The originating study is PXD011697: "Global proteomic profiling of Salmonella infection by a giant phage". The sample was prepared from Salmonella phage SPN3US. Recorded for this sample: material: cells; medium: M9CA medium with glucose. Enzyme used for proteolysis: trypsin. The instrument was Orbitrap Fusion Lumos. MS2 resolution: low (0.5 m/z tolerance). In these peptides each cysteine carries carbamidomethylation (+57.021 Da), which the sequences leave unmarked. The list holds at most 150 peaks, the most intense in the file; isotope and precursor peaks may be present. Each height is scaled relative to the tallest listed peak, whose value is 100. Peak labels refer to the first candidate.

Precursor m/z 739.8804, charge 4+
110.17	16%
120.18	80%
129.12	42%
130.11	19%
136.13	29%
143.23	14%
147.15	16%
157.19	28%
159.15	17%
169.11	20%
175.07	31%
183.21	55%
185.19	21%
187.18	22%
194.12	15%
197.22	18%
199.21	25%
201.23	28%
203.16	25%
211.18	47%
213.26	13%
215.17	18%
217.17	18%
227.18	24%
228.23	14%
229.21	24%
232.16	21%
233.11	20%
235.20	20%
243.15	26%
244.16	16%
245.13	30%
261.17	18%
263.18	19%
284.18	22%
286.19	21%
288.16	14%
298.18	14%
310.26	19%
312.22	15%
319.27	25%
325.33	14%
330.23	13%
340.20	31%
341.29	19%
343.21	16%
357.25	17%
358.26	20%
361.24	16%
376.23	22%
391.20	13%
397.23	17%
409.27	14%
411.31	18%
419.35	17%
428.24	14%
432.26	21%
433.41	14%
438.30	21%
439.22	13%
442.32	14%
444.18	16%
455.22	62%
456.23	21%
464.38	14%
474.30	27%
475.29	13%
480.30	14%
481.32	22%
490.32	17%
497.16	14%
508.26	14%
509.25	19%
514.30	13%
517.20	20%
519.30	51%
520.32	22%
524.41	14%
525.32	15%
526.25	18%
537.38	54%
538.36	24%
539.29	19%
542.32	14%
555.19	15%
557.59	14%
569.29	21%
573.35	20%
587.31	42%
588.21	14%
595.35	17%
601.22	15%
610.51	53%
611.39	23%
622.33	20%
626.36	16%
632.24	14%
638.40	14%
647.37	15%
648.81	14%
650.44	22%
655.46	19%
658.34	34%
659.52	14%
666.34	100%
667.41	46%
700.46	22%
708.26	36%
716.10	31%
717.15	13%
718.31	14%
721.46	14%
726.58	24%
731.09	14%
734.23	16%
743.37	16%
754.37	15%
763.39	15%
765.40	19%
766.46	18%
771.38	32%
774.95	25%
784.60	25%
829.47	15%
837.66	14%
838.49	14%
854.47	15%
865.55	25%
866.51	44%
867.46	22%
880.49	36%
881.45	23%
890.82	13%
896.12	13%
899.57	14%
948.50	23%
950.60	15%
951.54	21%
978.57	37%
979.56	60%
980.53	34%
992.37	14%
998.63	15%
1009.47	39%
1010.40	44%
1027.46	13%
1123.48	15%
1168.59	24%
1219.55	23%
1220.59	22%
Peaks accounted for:
y1 +K 147.15
y2 +Y 310.26
y3 +Q 438.30
y4 +V 537.38
y5 +E 666.34
y6 +Y 829.47
y9 +PEL 1168.59
y13 2+ 784.60
b2 +MA 203.16
b5 +VGD 474.30
b6 +L 587.31
b7 +L 700.46
y1-H2O 129.12
y4-H2O 519.30
a2 175.07
b9 or y16 2+ 948.50
F immonium 120.18
Y immonium 136.13
y4-H2O isotope 520.32
y4 isotope 538.36
b6 isotope 588.21
y5 isotope 667.41
Possible peptides: {"MAVGDLLFTLDNVDGVKPELYEVQYK": "99%"}
Modified residues: none
Elemental formula: C135H210N30O42S
Theoretical neutral mass: 2955.4940 Da
Explained intensity: 22%
Protein: Uncharacterized protein (SPN3US_0055, G5DEE8)
Neutral mass: 2955.492 Da
Stretches of unproven order: M1-A2, V3-D5, F8-V13, D14-K17, P18-L20